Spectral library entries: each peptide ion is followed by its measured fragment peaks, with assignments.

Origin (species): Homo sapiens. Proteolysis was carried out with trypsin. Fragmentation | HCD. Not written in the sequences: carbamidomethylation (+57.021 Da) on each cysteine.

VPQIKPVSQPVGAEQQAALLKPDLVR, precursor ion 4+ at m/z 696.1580
- <mz>197.128</mz><i>14</i> "b2"
- <mz>226.118</mz><i>11</i> "internal PQ"
- <mz>233.165</mz><i>11</i>
- <mz>246.124</mz><i>26</i>
- <mz>258.145</mz><i>11</i>
- <mz>274.119</mz><i>36</i>
- <mz>276.155</mz><i>11</i>
- <mz>387.273</mz><i>11</i> "y3"
- <mz>439.760</mz><i>13</i>
- <mz>537.818</mz><i>10</i> "b10(2+)"
- <mz>599.352</mz><i>41</i> "y5"
- <mz>602.349</mz><i>43</i> "y17(3+)"
- <mz>667.128</mz><i>17</i>
- <mz>667.388</mz><i>13</i>
- <mz>671.394</mz><i>12</i>
- <mz>671.639</mz><i>15</i>
- <mz>686.842</mz><i>13</i>
- <mz>712.334</mz><i>10</i>
- <mz>718.324</mz><i>25</i>
- <mz>727.448</mz><i>22</i> "y6"
- <mz>740.927</mz><i>10</i> "y13(2+)"
- <mz>776.438</mz><i>12</i> "y14(2+)"
- <mz>804.957</mz><i>100</i> "y15(2+)"
- <mz>837.861</mz><i>13</i>
- <mz>840.530</mz><i>21</i> "y7"
- <mz>849.391</mz><i>15</i>
- <mz>849.899</mz><i>25</i>
- <mz>854.493</mz><i>25</i> "y16(2+)"
- <mz>856.812</mz><i>8</i>
- <mz>878.516</mz><i>10</i>
- <mz>903.018</mz><i>91</i> "y17(2+)"
- <mz>905.426</mz><i>8</i>
- <mz>905.938</mz><i>22</i>
- <mz>906.442</mz><i>28</i>
- <mz>953.617</mz><i>13</i> "y8"
- <mz>977.577</mz><i>23</i> "b9"
- <mz>978.416</mz><i>14</i>
- <mz>979.436</mz><i>11</i>
- <mz>1024.652</mz><i>14</i> "y9"
- <mz>1095.694</mz><i>12</i> "y10"
Certainty: firm, 99%

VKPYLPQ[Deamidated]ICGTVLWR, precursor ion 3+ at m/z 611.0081
- <mz>199.181</mz><i>12</i>
- <mz>227.102</mz><i>22</i> "internal PQ[Deamidated]"
- <mz>228.170</mz><i>12</i> "b2"
- <mz>233.129</mz><i>16</i> "internal PY-28"
- <mz>244.166</mz><i>30</i>
- <mz>261.124</mz><i>38</i> "internal PY"
- <mz>340.187</mz><i>11</i> "internal LPQ[Deamidated]"
- <mz>355.070</mz><i>20</i>
- <mz>361.198</mz><i>18</i> "y2"
- <mz>374.208</mz><i>27</i> "internal PYL"
- <mz>437.227</mz><i>10</i> "y7-18(2+)"
- <mz>474.283</mz><i>42</i> "y3"
- <mz>502.305</mz><i>14</i> "internal KPYL"
- <mz>530.295</mz><i>17</i>
- <mz>535.340</mz><i>9</i>
- <mz>573.354</mz><i>29</i> "y4"
- <mz>588.336</mz><i>9</i>
- <mz>600.344</mz><i>14</i>
- <mz>601.370</mz><i>10</i> "b5"
- <mz>606.817</mz><i>10</i> "y10-18(2+)"
- <mz>615.820</mz><i>15</i> "y10(2+)"
- <mz>644.881</mz><i>16</i>
- <mz>645.378</mz><i>21</i>
- <mz>674.398</mz><i>23</i> "y5"
- <mz>680.392</mz><i>23</i>
- <mz>680.894</mz><i>37</i>
- <mz>713.401</mz><i>14</i>
- <mz>728.411</mz><i>10</i>
- <mz>731.420</mz><i>100</i> "y6"
- <mz>755.495</mz><i>14</i>
- <mz>784.988</mz><i>14</i>
- <mz>802.509</mz><i>23</i>
- <mz>803.000</mz><i>11</i>
- <mz>820.498</mz><i>33</i>
- <mz>827.464</mz><i>44</i> "b7"
- <mz>873.435</mz><i>13</i> "y7-18"
- <mz>891.449</mz><i>86</i> "y7"
- <mz>940.561</mz><i>18</i>
- <mz>1004.528</mz><i>23</i> "y8"
- <mz>1230.628</mz><i>28</i> "y10"
Certainty: firm, 99%

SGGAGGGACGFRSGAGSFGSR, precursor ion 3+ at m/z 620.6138
- <mz>101.072</mz><i>4</i> "internal GA-28"
- <mz>117.066</mz><i>4</i> "a2"
- <mz>127.087</mz><i>2</i>
- <mz>129.066</mz><i>4</i> "internal GA"
- <mz>129.103</mz><i>4</i>
- <mz>141.066</mz><i>2</i>
- <mz>145.061</mz><i>12</i> "b2"
- <mz>155.082</mz><i>2</i>
- <mz>157.061</mz><i>3</i>
- <mz>175.119</mz><i>3</i> "y1"
- <mz>184.072</mz><i>2</i> "b3-18"
- <mz>186.088</mz><i>3</i> "internal GGA"
- <mz>202.083</mz><i>32</i> "b3"
- <mz>226.119</mz><i>4</i>
- <mz>228.098</mz><i>2</i>
- <mz>243.110</mz><i>2</i> "internal GGAG"
- <mz>245.124</mz><i>7</i> "y2-17"
- <mz>255.109</mz><i>2</i> "b4-18"
- <mz>260.197</mz><i>3</i>
- <mz>273.120</mz><i>4</i> "b4"
- <mz>312.131</mz><i>3</i> "b5-18"
- <mz>360.160</mz><i>4</i>
- <mz>361.163</mz><i>4</i>
- <mz>446.250</mz><i>3</i>
- <mz>477.263</mz><i>2</i>
- <mz>556.346</mz><i>9</i>
- <mz>593.293</mz><i>10</i> "y12(2+)"
- <mz>610.294</mz><i>3</i> "y6"
- <mz>614.607</mz><i>4</i> "precursor-18(3+)"
- <mz>673.308</mz><i>17</i> "y13(2+)"
- <mz>708.826</mz><i>8</i> "y14(2+)"
- <mz>737.337</mz><i>21</i> "y15(2+)"
- <mz>765.847</mz><i>32</i> "y16(2+)"
- <mz>785.353</mz><i>3</i> "y17-18(2+)"
- <mz>785.849</mz><i>4</i> "y17-17(2+)"
- <mz>794.358</mz><i>100</i> "y17(2+)"
- <mz>825.385</mz><i>3</i> "y9"
- <mz>829.877</mz><i>15</i> "y18(2+)"
- <mz>858.387</mz><i>14</i> "y19(2+)"
- <mz>886.899</mz><i>4</i> "y20(2+)"
Certainty: firm, 99%

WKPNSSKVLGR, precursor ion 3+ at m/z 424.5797
- <mz>129.102</mz><i>48</i>
- <mz>132.081</mz><i>11</i>
- <mz>158.060</mz><i>8</i>
- <mz>159.092</mz><i>38</i> "imm W"
- <mz>167.082</mz><i>6</i>
- <mz>170.060</mz><i>44</i>
- <mz>175.119</mz><i>8</i> "y1"
- <mz>184.108</mz><i>8</i> "internal PN-28"
- <mz>212.103</mz><i>22</i> "internal PN"
- <mz>232.140</mz><i>11</i> "y2"
- <mz>256.144</mz><i>7</i>
- <mz>270.160</mz><i>30</i>
- <mz>298.155</mz><i>43</i> "b2-17"
- <mz>299.134</mz><i>6</i> "internal PNS"
- <mz>299.164</mz><i>8</i>
- <mz>345.225</mz><i>27</i> "y3"
- <mz>373.729</mz><i>6</i> "y7(2+)"
- <mz>394.210</mz><i>5</i>
- <mz>409.571</mz><i>7</i>
- <mz>422.241</mz><i>5</i> "y8-17(2+)"
- <mz>430.752</mz><i>16</i> "y8(2+)"
- <mz>444.293</mz><i>39</i> "y4"
- <mz>461.763</mz><i>4</i>
- <mz>470.273</mz><i>11</i> "y9-18(2+)"
- <mz>470.767</mz><i>18</i> "y9-17(2+)"
- <mz>479.278</mz><i>100</i> "y9(2+)"
- <mz>514.262</mz><i>5</i> "internal PNSSK"
- <mz>534.817</mz><i>6</i> "y10-17(2+)"
- <mz>540.813</mz><i>4</i>
- <mz>543.325</mz><i>13</i> "y10(2+)"
- <mz>549.327</mz><i>4</i>
- <mz>572.389</mz><i>14</i> "y5"
- <mz>595.322</mz><i>5</i>
- <mz>659.421</mz><i>14</i> "y6"
- <mz>728.441</mz><i>4</i> "y7-18"
- <mz>746.452</mz><i>37</i> "y7"
- <mz>843.475</mz><i>6</i> "y8-17"
- <mz>860.496</mz><i>18</i> "y8"
- <mz>871.461</mz><i>6</i>
- <mz>957.552</mz><i>5</i> "y9"
Certainty: firm, 99%